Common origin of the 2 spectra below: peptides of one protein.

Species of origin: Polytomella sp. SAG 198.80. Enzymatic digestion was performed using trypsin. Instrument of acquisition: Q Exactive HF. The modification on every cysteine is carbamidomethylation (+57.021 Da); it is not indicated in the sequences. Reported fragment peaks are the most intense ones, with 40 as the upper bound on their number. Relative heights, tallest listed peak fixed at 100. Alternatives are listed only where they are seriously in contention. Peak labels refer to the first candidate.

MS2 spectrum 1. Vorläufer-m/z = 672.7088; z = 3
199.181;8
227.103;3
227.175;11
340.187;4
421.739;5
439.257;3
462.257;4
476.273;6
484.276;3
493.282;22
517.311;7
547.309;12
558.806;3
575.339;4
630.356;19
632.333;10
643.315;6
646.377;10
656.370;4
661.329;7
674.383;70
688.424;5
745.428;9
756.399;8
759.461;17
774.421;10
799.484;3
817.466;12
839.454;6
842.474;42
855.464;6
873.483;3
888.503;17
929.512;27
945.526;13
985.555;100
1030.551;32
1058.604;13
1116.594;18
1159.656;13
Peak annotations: y4 = 517.311, y5 +D = 632.333, y6 +L = 745.428, y7 +P = 842.474, y7^2+ = 421.739, y8 +S = 929.512, y9 +T = 1030.551, b6 = 661.329, b7 +L = 774.421, b8 +V = 873.483, b6-H2O = 643.315, b7-H2O = 756.399, b8-H2O = 855.464
Interpretation: QIQYGALVLTSPLDQTLR, 0.99
Probably mixed in: LLMPELVASIEK (2+), giving b2 = 227.175, y4 = 476.273, y5 = 547.309, y6 = 646.377, y7 = 759.461, y8 = 888.503, y9 = 985.555, y10 = 1116.594

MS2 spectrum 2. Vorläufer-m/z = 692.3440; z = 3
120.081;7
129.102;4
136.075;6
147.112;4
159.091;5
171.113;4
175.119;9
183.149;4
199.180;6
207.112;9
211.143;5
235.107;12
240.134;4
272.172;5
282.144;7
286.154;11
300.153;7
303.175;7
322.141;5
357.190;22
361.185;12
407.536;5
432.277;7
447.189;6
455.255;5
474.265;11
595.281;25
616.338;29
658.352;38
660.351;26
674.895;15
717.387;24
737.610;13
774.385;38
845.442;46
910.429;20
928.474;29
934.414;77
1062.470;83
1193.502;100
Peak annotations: y1 +R = 175.119, y3 +GE = 361.185, y4 +L = 474.265, y5 +W = 660.351, y6 +N = 774.385, y7 +C = 934.414, y8 +Q = 1062.470, y9 +M = 1193.502, b2 +VW = 286.154, b3 +A = 357.190, int(LG) = 171.113, int(IP-CO) = 183.149, int(IP) = 211.143, int(PTT-H2O) = 282.144, int(PTT) = 300.153, immonium W = 159.091
Interpretation: VWAIPTTLMQCNWLGER, 0.99

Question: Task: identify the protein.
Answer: Amine oxidase domain-containing protein (PPAR00522_LOCUS11308, A0A7S0UXR5, Polytomella parva).

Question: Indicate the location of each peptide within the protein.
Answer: VWAIPTTLMQCNWLGER (163-179), QIQYGALVLTSPLDQTLR (254-271).

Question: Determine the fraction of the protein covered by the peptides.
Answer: Sequence coverage: 35/508 residues, 7%.